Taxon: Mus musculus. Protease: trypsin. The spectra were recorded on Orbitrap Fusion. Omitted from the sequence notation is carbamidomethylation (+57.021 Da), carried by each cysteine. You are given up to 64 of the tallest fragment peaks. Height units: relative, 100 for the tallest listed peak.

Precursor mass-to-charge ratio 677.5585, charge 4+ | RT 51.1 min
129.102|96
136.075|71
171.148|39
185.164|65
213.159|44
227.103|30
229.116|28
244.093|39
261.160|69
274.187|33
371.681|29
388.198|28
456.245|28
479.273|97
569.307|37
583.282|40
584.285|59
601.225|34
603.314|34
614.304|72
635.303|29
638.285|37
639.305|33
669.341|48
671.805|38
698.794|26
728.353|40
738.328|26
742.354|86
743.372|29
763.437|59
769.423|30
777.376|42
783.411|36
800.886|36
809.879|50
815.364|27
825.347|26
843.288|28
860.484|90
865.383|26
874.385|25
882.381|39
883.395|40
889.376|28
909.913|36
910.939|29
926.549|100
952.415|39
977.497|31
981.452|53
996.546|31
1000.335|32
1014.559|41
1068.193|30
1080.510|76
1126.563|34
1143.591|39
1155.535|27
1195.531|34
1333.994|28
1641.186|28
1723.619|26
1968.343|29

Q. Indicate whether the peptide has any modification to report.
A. Yes, this peptide has oxidation on M9.

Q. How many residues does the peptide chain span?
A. 25 residues.

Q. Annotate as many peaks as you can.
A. 601.225 y6, 815.364 y8 +TL, 952.415 y9 +H, 1080.510 y10 +K, 1195.531 y11 +D, 671.805 y12²⁺ +F, 728.353 y13²⁺ +L, 809.879 y14²⁺ +Y, 874.385 y15²⁺ +E, 909.913 y16²⁺ +A, 388.198 b4, 614.304 b6 +PE, 742.354 b8 +AG, 371.681 b8²⁺, 889.376 b9 +M[Oxidation], 800.886 y14-H2O²⁺, 865.383 y15-H2O²⁺, 136.075 imm(Y)

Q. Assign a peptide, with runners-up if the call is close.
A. KMGAPEAGM[Oxidation]AEYLFDKHTLGHGDES (prob. 0.99)

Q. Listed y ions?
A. y6, y8, y9, y10, y11, y12, y13, y14, y15 and y16.

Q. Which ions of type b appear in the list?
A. b4, b6, b8 and b9.

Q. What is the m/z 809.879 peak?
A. mz=809.879; ion=y14²⁺; description=the last 14 residues (YLFDKHTLGHGDES), charge 2+

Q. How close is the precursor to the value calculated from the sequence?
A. The computed m/z is 677.5586; the error is therefore -0.2 ppm.